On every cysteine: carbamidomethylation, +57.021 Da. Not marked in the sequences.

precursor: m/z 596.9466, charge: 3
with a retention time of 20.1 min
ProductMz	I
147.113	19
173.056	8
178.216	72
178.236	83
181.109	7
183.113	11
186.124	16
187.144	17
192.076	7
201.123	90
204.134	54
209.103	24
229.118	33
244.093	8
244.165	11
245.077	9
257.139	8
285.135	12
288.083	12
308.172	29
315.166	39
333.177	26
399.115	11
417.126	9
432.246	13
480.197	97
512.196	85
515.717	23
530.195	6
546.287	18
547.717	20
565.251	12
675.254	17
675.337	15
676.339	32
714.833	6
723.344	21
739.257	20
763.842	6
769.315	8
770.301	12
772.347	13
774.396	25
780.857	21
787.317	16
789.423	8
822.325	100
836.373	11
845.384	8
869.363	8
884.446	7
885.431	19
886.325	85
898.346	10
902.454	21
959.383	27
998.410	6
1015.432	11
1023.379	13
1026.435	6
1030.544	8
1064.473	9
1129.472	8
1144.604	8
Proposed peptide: VEN[+0.9840]GDENKQVENVEGK (0.98)
Modified residues: deamidation on N3; Formula: C72H117N21O32; Calculated mass: 1787.8174 Da; Error: +0.3 ppm; Matched intensity: 36%; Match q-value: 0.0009; Neutral mass: 1787.818 Da
Annotated peaks:
a2 201.123
y2 204.134
y3-H2O 315.166
b2 229.118
y3 333.177
y7 774.396
y14^2 780.857
y8 902.454
y13^2 723.344
y1 147.113
y8-NH3 885.431
y5 546.287
y2-H2O 186.124
y6 675.337
y4 432.246
y14-NH3^2 772.347
int. N[+0.9840]GD 288.083
y15-H2O^2 836.373
b9 1015.432
int. EN[+0.9840]GD 417.126
y9 1030.544
y15^2 845.384
b8-H2O 869.363
y10 1144.604
y8-H2O 884.446
y13-NH3^2 714.833
b9-NH3 998.410

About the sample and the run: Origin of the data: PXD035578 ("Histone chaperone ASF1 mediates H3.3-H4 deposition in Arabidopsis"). Sample source (organism): Arabidopsis thaliana. Recorded for this sample: strain: Col-0; method: IP-MS, 140 min gradient, Orbitrap. Protease: trypsin. For these spectra the fragmentation method was HCD.